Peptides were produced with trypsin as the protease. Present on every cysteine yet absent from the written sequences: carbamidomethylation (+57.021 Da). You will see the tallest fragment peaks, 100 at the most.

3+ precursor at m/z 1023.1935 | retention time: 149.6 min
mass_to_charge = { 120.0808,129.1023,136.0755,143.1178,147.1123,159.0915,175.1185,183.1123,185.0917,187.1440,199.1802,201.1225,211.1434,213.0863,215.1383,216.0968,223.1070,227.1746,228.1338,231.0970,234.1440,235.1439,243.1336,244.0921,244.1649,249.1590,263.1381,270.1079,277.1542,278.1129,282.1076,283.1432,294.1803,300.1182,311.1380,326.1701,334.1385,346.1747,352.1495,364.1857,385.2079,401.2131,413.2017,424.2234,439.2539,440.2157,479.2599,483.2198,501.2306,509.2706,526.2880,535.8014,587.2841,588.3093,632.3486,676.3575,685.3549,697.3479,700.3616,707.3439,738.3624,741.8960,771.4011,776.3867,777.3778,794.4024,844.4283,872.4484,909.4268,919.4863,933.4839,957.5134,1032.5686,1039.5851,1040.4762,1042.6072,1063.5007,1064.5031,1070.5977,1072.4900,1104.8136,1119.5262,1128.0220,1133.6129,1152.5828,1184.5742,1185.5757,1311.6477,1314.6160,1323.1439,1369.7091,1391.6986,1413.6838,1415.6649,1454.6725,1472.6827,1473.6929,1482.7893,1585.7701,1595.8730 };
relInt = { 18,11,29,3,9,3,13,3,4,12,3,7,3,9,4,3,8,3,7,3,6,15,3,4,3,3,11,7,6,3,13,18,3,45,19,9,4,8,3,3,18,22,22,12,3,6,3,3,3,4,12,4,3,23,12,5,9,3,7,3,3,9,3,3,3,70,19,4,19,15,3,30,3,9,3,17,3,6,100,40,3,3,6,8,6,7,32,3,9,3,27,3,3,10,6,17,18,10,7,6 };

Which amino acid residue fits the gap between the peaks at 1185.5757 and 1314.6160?
It works out to 129.0403, which fits glutamate (E) (residue mass 129.0426).

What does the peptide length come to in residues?
The peptide is 27 residues long.

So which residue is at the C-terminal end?
Lysine (K).

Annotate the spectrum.
b9 (1070.5977), y7 (794.4024), int. PSD (300.1182), y9 (1072.4900), y10 (1185.5757), b8 (957.5134), imm. Y (136.0755), b12 (1369.7091), int. LPSD (413.2017), y8 (909.4268), b7 (844.4283), y13 M+1 (1473.6929), y13 (1472.6827), a9 (1042.6072), int. PSD-H2O (282.1076), int. PSDII (526.2880), b5 (632.3486), y1-H2O (129.1023), b13 (1482.7893), y12 (1415.6649), b13++ (741.8960), y11 (1314.6160), y1 (147.1123), int. PD (213.0863), b12++ (685.3549), int. PDL (326.1701), int. FTP (346.1747), int. VQ (228.1338), y14 (1585.7701), y2-NH3 (277.1542), y13-H2O (1454.6725), b14 (1595.8730), b12-H2O++ (676.3575), b9++ (535.8014), int. EI-CO (215.1383), y4 (509.2706), int. PS (185.0917), y7-H2O (776.3867), b8++ (479.2599), y7-NH3 (777.3778), int. TN (216.0968), int. LL (227.1746), int. PSTNT (501.2306), int. PDLL (439.2539), int. LL-CO (199.1802), b17-NH3++ (933.4839), int. TE (231.0970), y2 (294.1803), int. EI (243.1336), y6 (697.3479), int. LP (211.1434)

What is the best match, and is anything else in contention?
* RVQFTPDLLPSDIIGTEIYDPSTNTFK (prob. 99%)